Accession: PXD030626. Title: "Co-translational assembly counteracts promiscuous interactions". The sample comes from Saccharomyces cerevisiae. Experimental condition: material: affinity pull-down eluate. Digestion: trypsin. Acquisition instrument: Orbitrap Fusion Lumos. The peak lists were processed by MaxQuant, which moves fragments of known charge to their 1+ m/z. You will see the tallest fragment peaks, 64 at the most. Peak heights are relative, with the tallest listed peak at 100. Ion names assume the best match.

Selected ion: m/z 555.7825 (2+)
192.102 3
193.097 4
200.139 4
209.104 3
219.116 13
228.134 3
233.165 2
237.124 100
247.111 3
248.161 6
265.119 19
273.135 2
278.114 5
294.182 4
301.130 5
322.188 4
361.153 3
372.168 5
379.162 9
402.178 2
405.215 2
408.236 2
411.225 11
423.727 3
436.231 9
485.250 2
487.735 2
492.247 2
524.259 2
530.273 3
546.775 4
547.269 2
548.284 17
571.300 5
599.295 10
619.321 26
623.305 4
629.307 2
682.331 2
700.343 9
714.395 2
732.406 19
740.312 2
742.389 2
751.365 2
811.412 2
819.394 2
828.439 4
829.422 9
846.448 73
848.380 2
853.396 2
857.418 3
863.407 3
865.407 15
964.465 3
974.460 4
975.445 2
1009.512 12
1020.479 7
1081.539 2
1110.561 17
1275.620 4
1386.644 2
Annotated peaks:
- y2 +TK, 248.16
- y3 +Y, 411.23
- y4 +H, 548.28
- y5 +A, 619.32
- y6 +L, 732.41
- y7 +N, 846.45
- y7^2+, 423.73
- y8 +Y, 1009.51
- b2 +TY, 265.12
- b3 +N, 379.16
- b4 +L, 492.25
- b6 +AH, 700.34
- b7 +Y, 863.41
- y4-18, 530.27
- y6-18, 714.40
- y7-18, 828.44
- y7-17, 829.42
- b2-18, 247.11
- b3-18, 361.15
- b6-18, 682.33
- a2, 237.12
- precursor-18^2+, 546.78
- precursor-17^2+, 547.27
- precursor, 1110.56
- int(NL-28), 200.14
- int(AH), 209.10
- int(NL), 228.13
- int(HY-28), 273.14
- int(YN), 278.11
- int(HY), 301.13
- int(LAH), 322.19
- int(AHY), 372.17
- int(HYT), 402.18
- int(NLAH), 436.23
- int(LAHY), 485.25
Candidates:
- TYNLAHYTK, 0.99
Modifications: none | Calculated monoisotopic mass: 1109.5506 Da | Error: -0.1 ppm | Matched intensity: 78% | Bonds covered: 7 of 8 | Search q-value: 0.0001 | Organism: Saccharomyces cerevisiae | Observed mass: 1109.550 Da